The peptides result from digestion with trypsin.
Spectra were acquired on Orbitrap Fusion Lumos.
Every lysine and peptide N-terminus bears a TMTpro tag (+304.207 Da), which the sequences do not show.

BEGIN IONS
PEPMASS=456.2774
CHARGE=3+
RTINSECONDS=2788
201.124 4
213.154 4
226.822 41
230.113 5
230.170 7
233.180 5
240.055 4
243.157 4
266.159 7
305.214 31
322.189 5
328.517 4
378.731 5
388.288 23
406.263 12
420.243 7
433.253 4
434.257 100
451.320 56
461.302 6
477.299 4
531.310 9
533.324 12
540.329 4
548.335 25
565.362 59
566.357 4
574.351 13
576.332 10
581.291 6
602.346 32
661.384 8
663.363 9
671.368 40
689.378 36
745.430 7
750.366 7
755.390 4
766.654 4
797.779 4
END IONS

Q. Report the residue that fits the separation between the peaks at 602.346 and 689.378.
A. Gap 87.032: serine (S), residue mass 87.032.

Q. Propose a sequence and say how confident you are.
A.
1. EPASLNK - 99%

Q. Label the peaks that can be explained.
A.
* 451.320 = y1
* 565.362 = y2
* 434.257 = b1
* 531.310 = b2
* 602.346 = b3
* 689.378 = b4
* 548.335 = y2-NH3
* 671.368 = b4-H2O
* 406.263 = a1
* 574.351 = a3
* 661.384 = a4
* 201.124 = int(SL)
* 305.214 = cleaved tag